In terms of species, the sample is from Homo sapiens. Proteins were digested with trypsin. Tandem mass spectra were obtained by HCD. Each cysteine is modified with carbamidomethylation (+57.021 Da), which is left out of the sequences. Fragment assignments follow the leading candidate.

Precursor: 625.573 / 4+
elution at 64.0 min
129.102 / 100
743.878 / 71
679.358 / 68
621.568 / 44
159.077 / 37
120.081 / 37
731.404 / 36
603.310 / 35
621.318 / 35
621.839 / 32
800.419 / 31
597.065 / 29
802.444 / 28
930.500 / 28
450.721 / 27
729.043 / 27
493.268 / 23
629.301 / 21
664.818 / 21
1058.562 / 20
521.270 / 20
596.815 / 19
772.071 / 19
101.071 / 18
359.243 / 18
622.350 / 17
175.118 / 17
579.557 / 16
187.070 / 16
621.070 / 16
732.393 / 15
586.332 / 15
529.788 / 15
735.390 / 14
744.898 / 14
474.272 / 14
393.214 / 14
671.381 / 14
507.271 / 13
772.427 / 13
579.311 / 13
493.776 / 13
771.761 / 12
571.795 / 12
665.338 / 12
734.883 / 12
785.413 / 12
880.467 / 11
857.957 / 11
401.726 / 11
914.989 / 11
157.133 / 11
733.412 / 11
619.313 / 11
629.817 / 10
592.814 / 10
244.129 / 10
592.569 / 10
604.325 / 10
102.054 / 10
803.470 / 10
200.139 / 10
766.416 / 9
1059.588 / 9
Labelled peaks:
101.071: imm Q
102.054: imm E
159.077: a(2)
175.118: y(1)
187.070: b(2)
200.139: internal AK
244.129: internal KN(deam)
359.243: y(3)
393.214: b(7)++
401.726: y(7)++
450.721: b(8)++
474.272: y(4)
507.271: b(9)++
521.270: y(9)-NH3++
529.788: y(9)++
571.795: b(10)++
586.332: y(10)++
596.815: y(21)++++
597.065: y(21)++++ isotope
603.310: y(5)
621.070: precursor-H2O++++
621.318: precursor-NH3++++
621.568: precursor-NH3++++ isotope
621.839: y(11)++
629.301: b(11)++
664.818: b(12)++
671.381: b(6)
679.358: y(12)++
729.043: y(19)+++
731.404: y(6)
734.883: y(13)-H2O++
735.390: y(13)-H2O++ isotope
743.878: y(13)++
785.413: b(7)
800.419: y(14)++
802.444: y(7)
930.500: y(8)
1058.562: y(9)
Likeliest peptide: DAKN(deam)KLNDLEDALQQAKEDLAR
ID confidence: 65%
Alternatives: DAKNKLN(deam)DLEDALQQAKEDLAR (35%)
The site of the modification is ambiguous.
Protein's organism: Homo sapiens | Measured neutral mass: 2498.263 Da